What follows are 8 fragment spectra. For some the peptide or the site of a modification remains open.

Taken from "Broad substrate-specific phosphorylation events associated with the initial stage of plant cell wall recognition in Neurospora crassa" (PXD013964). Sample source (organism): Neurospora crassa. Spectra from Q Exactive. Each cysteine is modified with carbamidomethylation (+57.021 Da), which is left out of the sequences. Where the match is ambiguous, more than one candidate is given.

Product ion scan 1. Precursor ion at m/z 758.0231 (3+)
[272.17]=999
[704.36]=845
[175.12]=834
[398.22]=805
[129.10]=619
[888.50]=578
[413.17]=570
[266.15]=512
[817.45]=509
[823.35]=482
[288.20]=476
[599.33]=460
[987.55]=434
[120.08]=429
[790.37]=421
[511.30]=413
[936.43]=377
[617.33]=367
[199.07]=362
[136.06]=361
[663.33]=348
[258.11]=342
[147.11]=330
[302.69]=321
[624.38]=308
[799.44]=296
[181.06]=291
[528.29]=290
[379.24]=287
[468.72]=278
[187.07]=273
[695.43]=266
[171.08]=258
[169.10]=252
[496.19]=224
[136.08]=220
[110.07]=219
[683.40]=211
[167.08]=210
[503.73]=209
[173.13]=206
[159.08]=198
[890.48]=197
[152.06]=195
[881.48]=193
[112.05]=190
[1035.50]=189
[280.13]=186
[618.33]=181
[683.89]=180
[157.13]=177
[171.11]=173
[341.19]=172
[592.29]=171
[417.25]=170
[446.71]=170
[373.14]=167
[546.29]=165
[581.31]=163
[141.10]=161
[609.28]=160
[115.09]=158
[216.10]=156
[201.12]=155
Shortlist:
1. RVNSAT[Phospho]NIVDAADAAILGS[Phospho]PR with an M+1 precursor (confidence 85%)
2. RVNS[Phospho]ATNIVDAADAAILGS[Phospho]PR with an M+1 precursor (confidence 10%)
Residues whose order the peaks leave open: R1-A5, T6-N7, D10-I16, G18-S19
Fragment annotation (first sequence):
[272.17]=999 (y2)
[704.36]=845 (?)
[175.12]=834 (y1)
[398.22]=805 (y4-H3PO4)
[129.10]=619 (?)
[888.50]=578 (?)
[413.17]=570 (?)
[266.15]=512 (?)
[817.45]=509 (?)
[823.35]=482 (b7)
[288.20]=476 (?)
[599.33]=460 (?)
[987.55]=434 (?)
[120.08]=429 (b2-NH3²⁺)
[790.37]=421 (?)
[511.30]=413 (y5-H3PO4)
[936.43]=377 (b8)
[617.33]=367 (?)
[199.07]=362 (?)
[136.06]=361 (?)
[663.33]=348 (?)
[258.11]=342 (int(DAA))
[147.11]=330 (?)
[302.69]=321 (?)
[624.38]=308 (y6-H3PO4)
[799.44]=296 (?)
[181.06]=291 (?)
[528.29]=290 (b5)
[379.24]=287 (?)
[468.72]=278 (b8²⁺)
[187.07]=273 (?)
[695.43]=266 (y7-H3PO4)
[171.08]=258 (?)
[169.10]=252 (?)
[496.19]=224 (y4)
[136.08]=220 (?)
[110.07]=219 (?)
[683.40]=211 (?)
[167.08]=210 (?)
[503.73]=209 (?)
[173.13]=206 (?)
[159.08]=198 (?)
[890.48]=197 (?)
[152.06]=195 (?)
[881.48]=193 (y9-H3PO4)
[112.05]=190 (?)
[1035.50]=189 (b9)
[280.13]=186 (?)
[618.33]=181 (?)
[683.89]=180 (?)
[157.13]=177 (?)
[171.11]=173 (?)
[341.19]=172 (y3-H3PO4)
[592.29]=171 (?)
[417.25]=170 (?)
[446.71]=170 (?)
[373.14]=167 (int(DAAD))
[546.29]=165 (?)
[581.31]=163 (?)
[141.10]=161 (?)
[609.28]=160 (y5)
[115.09]=158 (?)
[216.10]=156 (?)
[201.12]=155 (?)

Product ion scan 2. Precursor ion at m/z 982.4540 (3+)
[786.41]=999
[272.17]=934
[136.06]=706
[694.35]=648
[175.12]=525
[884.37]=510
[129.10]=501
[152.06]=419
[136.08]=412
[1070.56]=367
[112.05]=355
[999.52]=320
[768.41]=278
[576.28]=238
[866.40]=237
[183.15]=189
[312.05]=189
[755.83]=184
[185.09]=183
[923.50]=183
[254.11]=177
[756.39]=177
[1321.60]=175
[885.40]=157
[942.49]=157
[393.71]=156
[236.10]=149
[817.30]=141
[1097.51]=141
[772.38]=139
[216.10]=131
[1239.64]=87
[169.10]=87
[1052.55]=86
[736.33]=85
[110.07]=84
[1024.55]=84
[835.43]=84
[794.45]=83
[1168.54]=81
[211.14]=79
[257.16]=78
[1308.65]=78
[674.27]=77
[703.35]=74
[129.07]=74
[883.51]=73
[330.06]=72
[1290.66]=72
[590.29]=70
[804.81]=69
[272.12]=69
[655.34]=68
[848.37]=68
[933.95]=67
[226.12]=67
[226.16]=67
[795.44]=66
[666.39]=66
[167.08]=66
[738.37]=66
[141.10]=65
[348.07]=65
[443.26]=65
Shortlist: no confident match

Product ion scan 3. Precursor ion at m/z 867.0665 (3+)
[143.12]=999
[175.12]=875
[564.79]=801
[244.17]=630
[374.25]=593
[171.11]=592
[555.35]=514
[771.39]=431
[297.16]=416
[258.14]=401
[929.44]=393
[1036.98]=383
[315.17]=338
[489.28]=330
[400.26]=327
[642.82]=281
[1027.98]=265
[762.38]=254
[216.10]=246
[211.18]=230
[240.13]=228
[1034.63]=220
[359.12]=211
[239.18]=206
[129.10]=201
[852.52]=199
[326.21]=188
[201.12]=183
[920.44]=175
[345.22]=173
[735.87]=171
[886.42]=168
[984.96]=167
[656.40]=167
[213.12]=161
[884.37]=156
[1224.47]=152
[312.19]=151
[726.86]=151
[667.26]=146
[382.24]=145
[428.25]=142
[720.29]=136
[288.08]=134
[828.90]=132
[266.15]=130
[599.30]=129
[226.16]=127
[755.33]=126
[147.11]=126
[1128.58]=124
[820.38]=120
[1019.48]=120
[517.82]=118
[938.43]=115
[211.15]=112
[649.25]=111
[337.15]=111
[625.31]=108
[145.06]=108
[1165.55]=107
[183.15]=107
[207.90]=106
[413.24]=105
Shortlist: none found

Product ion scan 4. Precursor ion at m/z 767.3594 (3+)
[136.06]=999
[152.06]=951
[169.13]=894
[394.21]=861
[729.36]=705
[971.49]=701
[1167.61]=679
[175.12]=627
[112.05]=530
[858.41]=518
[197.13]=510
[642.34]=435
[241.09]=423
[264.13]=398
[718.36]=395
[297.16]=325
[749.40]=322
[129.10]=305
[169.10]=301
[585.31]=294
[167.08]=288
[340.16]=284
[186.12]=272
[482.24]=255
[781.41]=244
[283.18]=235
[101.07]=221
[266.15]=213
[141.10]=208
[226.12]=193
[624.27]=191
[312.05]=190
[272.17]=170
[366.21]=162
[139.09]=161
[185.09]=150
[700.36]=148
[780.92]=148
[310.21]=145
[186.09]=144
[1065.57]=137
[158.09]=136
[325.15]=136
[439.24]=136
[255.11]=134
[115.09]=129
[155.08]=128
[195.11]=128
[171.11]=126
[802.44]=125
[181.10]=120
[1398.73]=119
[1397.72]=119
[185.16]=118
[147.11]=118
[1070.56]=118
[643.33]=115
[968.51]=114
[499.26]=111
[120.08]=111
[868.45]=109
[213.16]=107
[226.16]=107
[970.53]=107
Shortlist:
1. NGSVSNT[Phospho]PPAQPVLESGPQNAR (confidence 45%)
2. NGS[Phospho]VSNTPPAQPVLESGPQNAR (confidence 35%)
3. NGSVS[Phospho]NTPPAQPVLESGPQNAR (confidence 10%)
Fragment annotation (first sequence):
[136.06]=999 (?)
[152.06]=951 (?)
[169.13]=894 (?)
[394.21]=861 (int(PPAQ))
[729.36]=705 (y7)
[971.49]=701 (y9)
[1167.61]=679 (y11)
[175.12]=627 (y1)
[112.05]=530 (?)
[858.41]=518 (y8)
[197.13]=510 (?)
[642.34]=435 (y6)
[241.09]=423 (b3-H2O)
[264.13]=398 (?)
[718.36]=395 (?)
[297.16]=325 (int(PAQ))
[749.40]=322 (?)
[129.10]=305 (?)
[169.10]=301 (?)
[585.31]=294 (y5)
[167.08]=288 (?)
[340.16]=284 (b4-H2O)
[186.12]=272 (?)
[482.24]=255 (?)
[781.41]=244 (y15²⁺ isotope)
[283.18]=235 (?)
[101.07]=221 (imm Q)
[266.15]=213 (int(PPA))
[141.10]=208 (?)
[226.12]=193 (?)
[624.27]=191 (?)
[312.05]=190 (?)
[272.17]=170 (?)
[366.21]=162 (?)
[139.09]=161 (?)
[185.09]=150 (?)
[700.36]=148 (?)
[780.92]=148 (y15²⁺)
[310.21]=145 (int(PVL))
[186.09]=144 (?)
[1065.57]=137 (?)
[158.09]=136 (y1-NH3)
[325.15]=136 (?)
[439.24]=136 (?)
[255.11]=134 (?)
[115.09]=129 (?)
[155.08]=128 (?)
[195.11]=128 (?)
[171.11]=126 (?)
[802.44]=125 (?)
[181.10]=120 (?)
[1398.73]=119 (?)
[1397.72]=119 (?)
[185.16]=118 (?)
[147.11]=118 (?)
[1070.56]=118 (y10)
[643.33]=115 (?)
[968.51]=114 (?)
[499.26]=111 (?)
[120.08]=111 (?)
[868.45]=109 (?)
[213.16]=107 (?)
[226.16]=107 (?)
[970.53]=107 (?)

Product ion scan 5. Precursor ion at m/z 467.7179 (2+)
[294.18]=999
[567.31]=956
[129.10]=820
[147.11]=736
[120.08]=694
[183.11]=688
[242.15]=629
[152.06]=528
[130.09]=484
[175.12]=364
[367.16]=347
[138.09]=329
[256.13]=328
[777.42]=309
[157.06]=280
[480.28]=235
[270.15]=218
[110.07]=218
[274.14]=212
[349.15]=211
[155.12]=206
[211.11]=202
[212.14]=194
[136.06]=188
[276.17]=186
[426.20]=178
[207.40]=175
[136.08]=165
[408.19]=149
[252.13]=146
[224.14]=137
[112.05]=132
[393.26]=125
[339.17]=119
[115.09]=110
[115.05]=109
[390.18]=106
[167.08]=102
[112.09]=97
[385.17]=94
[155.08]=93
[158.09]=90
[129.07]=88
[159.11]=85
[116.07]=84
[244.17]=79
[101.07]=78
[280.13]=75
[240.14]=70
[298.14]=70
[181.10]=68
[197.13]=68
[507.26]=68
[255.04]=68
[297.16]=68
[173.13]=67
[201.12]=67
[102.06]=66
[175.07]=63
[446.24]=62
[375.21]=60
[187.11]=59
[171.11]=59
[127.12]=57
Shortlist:
1. SS[Phospho]ISSVFK (confidence 70%)
2. S[Phospho]SISSVFK (confidence 25%)
Fragment annotation (first sequence):
[294.18]=999 (y2)
[567.31]=956 (y5)
[129.10]=820 (y1-H2O)
[147.11]=736 (y1)
[120.08]=694 (imm F)
[183.11]=688 (?)
[242.15]=629 (?)
[152.06]=528 (?)
[130.09]=484 (y1-NH3)
[175.12]=364 (?)
[367.16]=347 (?)
[138.09]=329 (?)
[256.13]=328 (int(SSV-H2O))
[777.42]=309 (?)
[157.06]=280 (b2-H3PO4)
[480.28]=235 (y4)
[270.15]=218 (b3-H3PO4)
[110.07]=218 (?)
[274.14]=212 (int(SSV))
[349.15]=211 (?)
[155.12]=206 (?)
[211.11]=202 (?)
[212.14]=194 (?)
[136.06]=188 (?)
[276.17]=186 (y2-H2O)
[426.20]=178 (?)
[207.40]=175 (?)
[136.08]=165 (?)
[408.19]=149 (?)
[252.13]=146 (?)
[224.14]=137 (?)
[112.05]=132 (?)
[393.26]=125 (?)
[339.17]=119 (?)
[115.09]=110 (?)
[115.05]=109 (?)
[390.18]=106 (?)
[167.08]=102 (?)
[112.09]=97 (?)
[385.17]=94 (?)
[155.08]=93 (?)
[158.09]=90 (?)
[129.07]=88 (?)
[159.11]=85 (?)
[116.07]=84 (?)
[244.17]=79 (?)
[101.07]=78 (?)
[280.13]=75 (?)
[240.14]=70 (?)
[298.14]=70 (?)
[181.10]=68 (?)
[197.13]=68 (?)
[507.26]=68 (?)
[255.04]=68 (b2)
[297.16]=68 (?)
[173.13]=67 (?)
[201.12]=67 (?)
[102.06]=66 (?)
[175.07]=63 (?)
[446.24]=62 (?)
[375.21]=60 (y7-H3PO4²⁺)
[187.11]=59 (?)
[171.11]=59 (?)
[127.12]=57 (?)

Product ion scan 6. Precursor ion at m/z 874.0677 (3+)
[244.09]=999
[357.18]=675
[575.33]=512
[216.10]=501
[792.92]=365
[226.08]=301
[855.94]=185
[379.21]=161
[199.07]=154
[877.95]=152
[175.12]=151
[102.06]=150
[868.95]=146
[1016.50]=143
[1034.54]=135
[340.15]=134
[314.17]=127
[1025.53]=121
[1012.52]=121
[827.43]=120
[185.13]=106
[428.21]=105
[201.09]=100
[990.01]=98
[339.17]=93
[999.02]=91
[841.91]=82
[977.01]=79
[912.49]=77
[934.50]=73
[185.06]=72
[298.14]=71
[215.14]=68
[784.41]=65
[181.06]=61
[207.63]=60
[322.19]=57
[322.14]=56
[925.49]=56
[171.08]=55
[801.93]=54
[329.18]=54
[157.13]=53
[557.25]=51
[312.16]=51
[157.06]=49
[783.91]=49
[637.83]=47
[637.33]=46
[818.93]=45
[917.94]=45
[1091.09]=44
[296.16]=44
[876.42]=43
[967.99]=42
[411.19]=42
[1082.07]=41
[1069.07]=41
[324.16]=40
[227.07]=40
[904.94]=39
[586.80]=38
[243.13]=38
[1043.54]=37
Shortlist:
1. NELAELTS[Phospho]PTLTRPGSMS[Phospho]PVGFR (confidence 70%)
2. NELAELTS[Phospho]PTLTRPGS[Phospho]MSPVGFR (confidence 15%)
3. NELAELTS[Phospho]PTLT[Phospho]RPGSMSPVGFR (confidence 5%)
Fragment annotation (first sequence):
[244.09]=999 (b2)
[357.18]=675 (b3)
[575.33]=512 (y5)
[216.10]=501 (a2)
[792.92]=365 (y15-H3PO4²⁺)
[226.08]=301 (b2-H2O)
[855.94]=185 (?)
[379.21]=161 (y3)
[199.07]=154 (?)
[877.95]=152 (?)
[175.12]=151 (y1)
[102.06]=150 (imm E)
[868.95]=146 (?)
[1016.50]=143 (y10-H3PO4)
[1034.54]=135 (?)
[340.15]=134 (b3-NH3)
[314.17]=127 (int(ELA))
[1025.53]=121 (?)
[1012.52]=121 (?)
[827.43]=120 (?)
[185.13]=106 (int(LA))
[428.21]=105 (b4)
[201.09]=100 (int(AE))
[990.01]=98 (?)
[339.17]=93 (b3-H2O)
[999.02]=91 (?)
[841.91]=82 (y15²⁺)
[977.01]=79 (?)
[912.49]=77 (?)
[934.50]=73 (?)
[185.06]=72 (?)
[298.14]=71 (?)
[215.14]=68 (int(LT))
[784.41]=65 (?)
[181.06]=61 (?)
[207.63]=60 (?)
[322.19]=57 (y2)
[322.14]=56 (?)
[925.49]=56 (?)
[171.08]=55 (?)
[801.93]=54 (?)
[329.18]=54 (a3)
[157.13]=53 (int(LA-CO))
[557.25]=51 (?)
[312.16]=51 (?)
[157.06]=49 (?)
[783.91]=49 (?)
[637.83]=47 (y12-H3PO4²⁺ isotope)
[637.33]=46 (y12-H3PO4²⁺)
[818.93]=45 (?)
[917.94]=45 (?)
[1091.09]=44 (?)
[296.16]=44 (int(ELA-H2O))
[876.42]=43 (y16-H3PO4²⁺)
[967.99]=42 (?)
[411.19]=42 (b4-NH3)
[1082.07]=41 (?)
[1069.07]=41 (?)
[324.16]=40 (?)
[227.07]=40 (b2-NH3)
[904.94]=39 (?)
[586.80]=38 (y11-H3PO4²⁺)
[243.13]=38 (int(EL))
[1043.54]=37 (?)

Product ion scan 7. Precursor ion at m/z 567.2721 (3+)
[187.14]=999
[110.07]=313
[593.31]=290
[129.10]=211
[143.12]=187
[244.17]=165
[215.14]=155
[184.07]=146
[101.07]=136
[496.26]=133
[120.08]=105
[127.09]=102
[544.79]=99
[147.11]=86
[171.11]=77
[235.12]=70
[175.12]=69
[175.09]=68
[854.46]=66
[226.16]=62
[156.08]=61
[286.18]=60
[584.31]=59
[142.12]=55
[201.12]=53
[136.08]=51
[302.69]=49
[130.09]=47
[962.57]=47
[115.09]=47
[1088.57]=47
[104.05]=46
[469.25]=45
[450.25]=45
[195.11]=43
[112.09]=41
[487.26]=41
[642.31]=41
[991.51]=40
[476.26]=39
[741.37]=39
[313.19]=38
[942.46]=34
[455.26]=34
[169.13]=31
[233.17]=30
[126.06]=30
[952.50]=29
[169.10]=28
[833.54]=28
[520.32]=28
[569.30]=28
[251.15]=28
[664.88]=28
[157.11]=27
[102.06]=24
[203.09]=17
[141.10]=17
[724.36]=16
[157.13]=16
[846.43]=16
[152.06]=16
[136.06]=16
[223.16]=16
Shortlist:
1. TIAMPPHLQYHS[Phospho]PK (confidence 99%)
Residues whose order the peaks leave open: T1-I2, P5-S12
Fragment annotation:
[187.14]=999 (a2)
[110.07]=313 (imm H)
[593.31]=290 (b6-H2O)
[129.10]=211 (y1-H2O)
[143.12]=187 (?)
[244.17]=165 (y2)
[215.14]=155 (b2)
[184.07]=146 (?)
[101.07]=136 (imm Q)
[496.26]=133 (b5-H2O)
[120.08]=105 (?)
[127.09]=102 (?)
[544.79]=99 (y9-H3PO4²⁺)
[147.11]=86 (y1)
[171.11]=77 (?)
[235.12]=70 (int(PH))
[175.12]=69 (?)
[175.09]=68 (int(AM-CO))
[854.46]=66 (y7-H3PO4)
[226.16]=62 (y2-H2O)
[156.08]=61 (?)
[286.18]=60 (b3)
[584.31]=59 (?)
[142.12]=55 (?)
[201.12]=53 (?)
[136.08]=51 (imm Y)
[302.69]=49 (?)
[130.09]=47 (y1-NH3)
[962.57]=47 (?)
[115.09]=47 (?)
[1088.57]=47 (y9-H3PO4)
[104.05]=46 (imm M)
[469.25]=45 (?)
[450.25]=45 (y4-H3PO4)
[195.11]=43 (int(PP))
[112.09]=41 (?)
[487.26]=41 (?)
[642.31]=41 (y10²⁺)
[991.51]=40 (y8-H3PO4)
[476.26]=39 (int(PHLQ))
[741.37]=39 (y6-H3PO4)
[313.19]=38 (y3-H3PO4)
[942.46]=34 (?)
[455.26]=34 (?)
[169.13]=31 (?)
[233.17]=30 (?)
[126.06]=30 (?)
[952.50]=29 (?)
[169.10]=28 (?)
[833.54]=28 (?)
[520.32]=28 (?)
[569.30]=28 (?)
[251.15]=28 (int(HL))
[664.88]=28 (?)
[157.11]=27 (?)
[102.06]=24 (?)
[203.09]=17 (int(AM))
[141.10]=17 (?)
[724.36]=16 (?)
[157.13]=16 (?)
[846.43]=16 (?)
[152.06]=16 (?)
[136.06]=16 (?)
[223.16]=16 (int(HL-CO))

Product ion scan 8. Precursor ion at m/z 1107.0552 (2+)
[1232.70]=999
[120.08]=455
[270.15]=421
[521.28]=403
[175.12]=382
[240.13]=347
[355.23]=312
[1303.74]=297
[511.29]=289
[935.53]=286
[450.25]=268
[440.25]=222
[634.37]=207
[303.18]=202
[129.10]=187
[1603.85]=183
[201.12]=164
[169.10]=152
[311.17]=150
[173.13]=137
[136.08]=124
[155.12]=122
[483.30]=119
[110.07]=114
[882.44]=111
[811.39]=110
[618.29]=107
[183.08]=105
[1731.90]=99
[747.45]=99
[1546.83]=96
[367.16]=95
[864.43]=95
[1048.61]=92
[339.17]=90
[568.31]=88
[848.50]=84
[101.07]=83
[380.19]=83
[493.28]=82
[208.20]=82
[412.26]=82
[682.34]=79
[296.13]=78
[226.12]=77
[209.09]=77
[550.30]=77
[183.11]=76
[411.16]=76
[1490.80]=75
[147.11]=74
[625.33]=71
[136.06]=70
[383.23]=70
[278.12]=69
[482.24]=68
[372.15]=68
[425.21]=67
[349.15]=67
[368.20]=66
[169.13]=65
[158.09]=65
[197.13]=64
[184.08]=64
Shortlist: unidentified